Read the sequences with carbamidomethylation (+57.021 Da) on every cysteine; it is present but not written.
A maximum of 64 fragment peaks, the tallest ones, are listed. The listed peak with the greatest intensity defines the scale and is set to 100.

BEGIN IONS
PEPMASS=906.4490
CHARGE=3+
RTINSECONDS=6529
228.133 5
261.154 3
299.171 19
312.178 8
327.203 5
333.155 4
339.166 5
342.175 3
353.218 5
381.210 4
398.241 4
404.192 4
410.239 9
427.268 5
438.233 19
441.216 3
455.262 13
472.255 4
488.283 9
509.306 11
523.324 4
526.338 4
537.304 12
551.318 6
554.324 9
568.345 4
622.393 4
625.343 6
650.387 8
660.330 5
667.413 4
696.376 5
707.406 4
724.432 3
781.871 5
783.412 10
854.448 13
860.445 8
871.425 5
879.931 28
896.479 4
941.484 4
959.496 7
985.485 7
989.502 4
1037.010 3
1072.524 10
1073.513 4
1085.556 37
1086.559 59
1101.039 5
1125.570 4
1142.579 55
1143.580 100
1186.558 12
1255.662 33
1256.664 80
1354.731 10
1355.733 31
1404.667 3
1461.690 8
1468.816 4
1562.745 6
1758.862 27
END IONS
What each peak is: 312.18 -> y2, 441.22 -> y3, 625.34 -> y5, 696.38 -> y6, 783.41 -> y7, 854.45 -> y8, 985.49 -> y9, 1072.52 -> y10, 1186.56 -> y11, 1404.67 -> y13, 1461.69 -> y14, 1562.75 -> y15, 781.87 -> y15^2, 1758.86 -> y17, 879.93 -> y17^2, 1037.01 -> y21^2, 1101.04 -> y23^2, 299.17 -> b3, 959.50 -> b11, 1256.66 -> b14, 871.43 -> y17-NH3^2, 941.48 -> b11-H2O, 333.16 -> GQF internal, 404.19 -> GQFA internal
Hits:
1) IGQFAGAGSAVPVTGFANSMASAALEHR, 0.90
Modified residues: none
Intensity explained: 35%
Backbone bonds with an ion: 16 of 27
Source protein: Stage V sporulation protein AC (BATR1942_09990, A0ABM5LYG8)
Organism: Bacillus atrophaeus
Precursor neutral mass: 2716.325 Da
Order not fixed by the main ion series: I1-Q3, F4-A5, G6-A7, G8-V11, P12-V13, F16-A17, A24-L25, H27-R28
Further peaks fit a co-eluting peptide: GVANLVLGPGATVGDELAR (2+, m/z 905.00): 228.13 -> b3, 342.18 -> b4, 455.26 -> b5, 488.28 -> y4, 660.33 -> y6, 667.41 -> b7, 724.43 -> b8, 860.45 -> y8, 1085.56 -> y11, 1142.58 -> y12, 1255.66 -> y13, 1354.73 -> y14

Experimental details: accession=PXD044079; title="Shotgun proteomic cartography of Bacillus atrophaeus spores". In terms of species, the sample is from Bacillus atrophaeus ATCC 9372. Experimental condition: strain: ATCC 9372; material: spores; extract: SDS-PAGE single band, trypsin digest. Enzyme: trypsin. Instrument | Q Exactive HF.